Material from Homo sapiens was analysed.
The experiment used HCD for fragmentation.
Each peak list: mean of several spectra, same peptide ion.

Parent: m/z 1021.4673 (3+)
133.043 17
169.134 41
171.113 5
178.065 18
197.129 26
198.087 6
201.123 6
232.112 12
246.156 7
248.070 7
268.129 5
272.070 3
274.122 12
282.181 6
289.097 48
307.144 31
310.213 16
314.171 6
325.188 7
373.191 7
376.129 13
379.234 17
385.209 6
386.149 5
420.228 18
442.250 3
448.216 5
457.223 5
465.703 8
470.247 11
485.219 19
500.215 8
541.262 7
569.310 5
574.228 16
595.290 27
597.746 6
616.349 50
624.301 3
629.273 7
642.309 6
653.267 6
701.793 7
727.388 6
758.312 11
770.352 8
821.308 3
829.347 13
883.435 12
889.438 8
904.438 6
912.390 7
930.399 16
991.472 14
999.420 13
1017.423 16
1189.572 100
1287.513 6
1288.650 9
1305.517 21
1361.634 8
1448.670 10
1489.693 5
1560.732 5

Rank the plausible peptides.
C[Carbamidomethyl]QPVGSEATSC[Carbamidomethyl]QPVLC[Carbamidomethyl]VPTSC[Carbamidomethyl]QPVLC[Carbamidomethyl]K (0.99)

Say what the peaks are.
  307.144 y2
  420.228 y3
  616.349 y5
  904.438 y7
  991.472 y8
  1189.572 y10
  595.290 y10++
  1288.650 y11
  1448.670 y12
  289.097 b2
  386.149 b3
  485.219 b4
  629.273 b6
  758.312 b7
  829.347 b8
  930.399 b9
  1017.423 b10
  1305.517 b12
  727.388 y6-NH3
  272.070 b2-NH3
  912.390 b9-H2O
  999.420 b10-H2O
  1287.513 b12-H2O
  133.043 a1
  457.223 a4
  169.134 int(PV-CO)
  197.129 int(PV)
  248.070 int(SC[Carbamidomethyl])
  274.122 int(LC[Carbamidomethyl])
  310.213 int(PVL)
  325.188 int(QPV)
  373.191 int(VLC[Carbamidomethyl])
  376.129 int(SC[Carbamidomethyl]Q)
  385.209 int(VPTS)
  470.247 int(PVLC[Carbamidomethyl])
  541.262 int(PVGSEA)
  569.310 int(PVLC[Carbamidomethyl]V)
  574.228 int(PTSC[Carbamidomethyl]Q)

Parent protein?
Keratin-associated protein 16-1 (KRTAP16-1, A8MUX0), residues 169 to 195.

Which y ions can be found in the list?
y2, y3, y5, y7, y8, y10, y11 and y12.

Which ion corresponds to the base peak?
For m/z 1189.572, the assignment is y10: the last 10 residues (PTSCQPVLCK), charge 1+.

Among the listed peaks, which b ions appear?
b2, b3, b4, b6, b7, b8, b9, b10 and b12.